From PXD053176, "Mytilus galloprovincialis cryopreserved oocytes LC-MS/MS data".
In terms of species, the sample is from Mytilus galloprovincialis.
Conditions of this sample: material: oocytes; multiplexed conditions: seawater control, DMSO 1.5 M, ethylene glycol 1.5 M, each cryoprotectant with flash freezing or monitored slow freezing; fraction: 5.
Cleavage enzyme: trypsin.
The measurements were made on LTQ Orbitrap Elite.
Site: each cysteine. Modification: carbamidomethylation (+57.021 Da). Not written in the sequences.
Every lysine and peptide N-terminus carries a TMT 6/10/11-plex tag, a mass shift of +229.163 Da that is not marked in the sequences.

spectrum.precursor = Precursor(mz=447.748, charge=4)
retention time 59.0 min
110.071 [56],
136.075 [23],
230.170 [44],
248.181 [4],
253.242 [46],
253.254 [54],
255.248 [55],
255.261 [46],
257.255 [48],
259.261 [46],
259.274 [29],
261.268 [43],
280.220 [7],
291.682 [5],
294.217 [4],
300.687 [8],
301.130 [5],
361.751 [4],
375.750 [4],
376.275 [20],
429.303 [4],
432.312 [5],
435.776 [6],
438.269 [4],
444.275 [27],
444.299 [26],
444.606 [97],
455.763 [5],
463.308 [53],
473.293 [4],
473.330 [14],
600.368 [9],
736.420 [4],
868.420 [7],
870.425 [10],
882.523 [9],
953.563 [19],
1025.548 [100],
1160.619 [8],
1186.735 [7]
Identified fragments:
imm(H)	110.071
imm(Y)	136.075
intact tag	230.170
y3-H2O++	291.682
b1++	294.217
y3++	300.687
b2++	375.750
y1	376.275
b3++	455.763
y2	463.308
y3	600.368
a3	882.523
b4	1025.548
Putative IDs:
1. KYCDYHSK (99%)
PTMs: only the fixed ones; Molecular formula: C72[13C]12H129N16[15N]3O21S; Matched intensity: 35%; Backbone bonds with an ion: 7 of 7; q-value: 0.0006; Precursor neutral mass: 1786.963 Da